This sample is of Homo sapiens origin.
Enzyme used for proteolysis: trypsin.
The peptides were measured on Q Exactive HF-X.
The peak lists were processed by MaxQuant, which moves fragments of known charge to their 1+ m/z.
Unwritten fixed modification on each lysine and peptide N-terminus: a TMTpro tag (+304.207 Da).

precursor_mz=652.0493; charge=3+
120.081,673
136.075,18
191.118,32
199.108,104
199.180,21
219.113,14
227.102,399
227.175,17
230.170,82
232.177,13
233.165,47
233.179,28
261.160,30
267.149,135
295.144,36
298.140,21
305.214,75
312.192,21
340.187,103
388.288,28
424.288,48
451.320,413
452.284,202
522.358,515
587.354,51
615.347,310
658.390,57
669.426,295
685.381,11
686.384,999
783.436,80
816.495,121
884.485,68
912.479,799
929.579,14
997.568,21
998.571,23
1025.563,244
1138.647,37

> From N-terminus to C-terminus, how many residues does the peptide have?
Its length is 11 residues.

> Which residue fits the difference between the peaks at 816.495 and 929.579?
Gap 113.084: leucine or isoleucine (L/I), residue mass 113.084.

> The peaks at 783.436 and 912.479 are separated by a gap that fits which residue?
Gap 129.043: glutamate (E), residue mass 129.043.

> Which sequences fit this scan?
FYAPELLFFAK (firm, 99%)

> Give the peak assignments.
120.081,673 [imm(F)]
136.075,18 [imm(Y)]
191.118,32 [int FA-CO]
199.108,104 [int PE-CO]
199.180,21 [int LL-CO]
219.113,14 [int FA]
227.102,399 [int PE]
227.175,17 [int LL]
230.170,82 [n/a]
232.177,13 [n/a]
233.165,47 [int LF-CO]
233.179,28 [n/a]
261.160,30 [int LF]
267.149,135 [int FF-CO]
295.144,36 [int FF]
298.140,21 [int APE]
305.214,75 [tag ion]
312.192,21 [n/a]
340.187,103 [int PEL]
388.288,28 [n/a]
424.288,48 [a1]
451.320,413 [y1]
452.284,202 [b1]
522.358,515 [y2]
587.354,51 [a2]
615.347,310 [b2]
658.390,57 [a3]
669.426,295 [y3]
685.381,11 [n/a]
686.384,999 [b3]
783.436,80 [b4]
816.495,121 [y4]
884.485,68 [a5]
912.479,799 [b5]
929.579,14 [y5]
997.568,21 [a6]
998.571,23 [a6 isotope]
1025.563,244 [b6]
1138.647,37 [b7]

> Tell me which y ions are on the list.
y1, y2, y3, y4 and y5.

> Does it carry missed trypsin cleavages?
There are none.

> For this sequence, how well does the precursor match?
The calculated m/z equals 652.0493; accordingly, the error equals 0.0 ppm.